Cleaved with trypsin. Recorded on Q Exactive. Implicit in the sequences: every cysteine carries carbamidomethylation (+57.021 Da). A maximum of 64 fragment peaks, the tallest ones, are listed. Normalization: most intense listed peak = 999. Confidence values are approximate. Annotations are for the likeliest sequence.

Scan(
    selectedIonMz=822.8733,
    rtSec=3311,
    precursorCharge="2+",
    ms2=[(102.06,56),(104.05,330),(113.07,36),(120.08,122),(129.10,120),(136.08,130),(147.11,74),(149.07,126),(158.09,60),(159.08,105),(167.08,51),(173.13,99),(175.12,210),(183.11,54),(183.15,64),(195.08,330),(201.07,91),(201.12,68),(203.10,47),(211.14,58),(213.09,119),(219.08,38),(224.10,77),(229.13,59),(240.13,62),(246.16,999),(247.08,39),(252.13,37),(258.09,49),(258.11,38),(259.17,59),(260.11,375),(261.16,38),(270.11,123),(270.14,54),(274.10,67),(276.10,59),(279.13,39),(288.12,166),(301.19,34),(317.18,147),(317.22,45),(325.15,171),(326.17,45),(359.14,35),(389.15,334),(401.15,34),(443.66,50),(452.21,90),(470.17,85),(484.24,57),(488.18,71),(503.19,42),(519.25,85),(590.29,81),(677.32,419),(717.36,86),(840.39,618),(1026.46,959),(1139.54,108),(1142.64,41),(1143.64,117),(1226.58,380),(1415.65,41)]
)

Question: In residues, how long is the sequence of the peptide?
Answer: 15 residues.

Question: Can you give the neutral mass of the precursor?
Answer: Take the m/z, subtract 1.00728, multiply what remains by 2, and you get 1643.732 Da.

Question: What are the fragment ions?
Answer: 102.06: a1 | 104.05: immonium M | 136.08: immonium Y | 158.09: y1-NH3 | 159.08: internal TG | 173.13: internal SI-CO | 175.12: y1 | 183.11: internal SI-H2O | 201.07: internal MS-H2O | 201.12: internal SI | 203.10: a2 | 213.09: b2-H2O | 219.08: internal MS | 229.13: y2-NH3 | 246.16: y2 | 258.09: internal GMS-H2O | 270.11: b3-H2O | 274.10: internal SAD | 276.10: internal GMS | 288.12: b3 | 401.15: b4-H2O | 488.18: b5-H2O | 519.25: y5 | 590.29: y6 | 677.32: y7 | 840.39: y8 | 1026.46: y9 | 1139.54: y10 | 1226.58: y11

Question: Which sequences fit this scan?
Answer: ETGMSIWYSASADAR
Conf.: confident

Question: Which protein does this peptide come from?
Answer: KaiC-like domain-containing protein (HMPREF9195_00760, A0AA87NS20, Treponema medium), residues 156 to 170.